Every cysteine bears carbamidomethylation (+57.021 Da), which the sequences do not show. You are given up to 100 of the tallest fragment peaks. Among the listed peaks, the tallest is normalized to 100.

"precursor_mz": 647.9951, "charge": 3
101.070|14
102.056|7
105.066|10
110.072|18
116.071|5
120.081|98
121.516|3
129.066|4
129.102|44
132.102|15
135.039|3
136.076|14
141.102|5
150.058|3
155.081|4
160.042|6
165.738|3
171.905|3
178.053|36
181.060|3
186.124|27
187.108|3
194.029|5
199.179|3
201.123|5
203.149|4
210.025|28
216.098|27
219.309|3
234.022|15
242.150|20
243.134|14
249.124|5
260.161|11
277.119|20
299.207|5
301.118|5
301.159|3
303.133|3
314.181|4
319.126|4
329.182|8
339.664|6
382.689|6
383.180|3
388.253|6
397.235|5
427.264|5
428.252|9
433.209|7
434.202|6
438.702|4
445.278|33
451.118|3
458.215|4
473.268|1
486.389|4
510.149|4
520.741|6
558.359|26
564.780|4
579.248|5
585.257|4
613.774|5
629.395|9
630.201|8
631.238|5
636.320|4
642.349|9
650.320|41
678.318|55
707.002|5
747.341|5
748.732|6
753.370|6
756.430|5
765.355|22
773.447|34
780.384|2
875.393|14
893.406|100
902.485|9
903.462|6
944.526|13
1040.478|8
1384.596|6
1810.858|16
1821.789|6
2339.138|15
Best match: SGRDYVSQFEGSALGKQL (99%)
Modifications: none
Explained intensity: 67%
Organism: Homo sapiens
Residues whose order the peaks leave open: S1-R3, D4-Y5
Matched peaks:
101.07  imm. Q
102.06  imm. E
120.08  imm. F
132.10  y1
136.08  imm. Y
186.12  internal GK
187.11  internal VS
216.10  internal SQ
242.15  y2-H2O
243.13  y2-NH3
249.12  internal FE-CO
260.16  y2
277.12  internal FE
299.21  internal LGK
301.16  b3
314.18  internal GKQ
329.18  internal GSAL
339.66  b6++
383.18  b7++
388.25  y3
427.26  y4-H2O
428.25  y4-NH3
438.70  b8-NH3++
445.28  y4
520.74  b9++
558.36  y5
579.25  b5
585.26  b10++
613.77  b11++
629.40  y6
650.32  a6
678.32  b6
747.34  b7-H2O
756.43  y8-NH3
765.36  b7
773.45  y8
875.39  b8-H2O
893.41  b8
902.49  y9
1040.48  b9
1384.60  b13
1810.86  b17

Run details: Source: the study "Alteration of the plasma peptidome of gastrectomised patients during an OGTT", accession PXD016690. The sample is from Homo sapiens. Recorded for this sample: material: blood plasma; extract: acetonitrile precipitation and HLB solid-phase extraction (peptides). No protease was used to prepare these peptides. The data come from Q Exactive.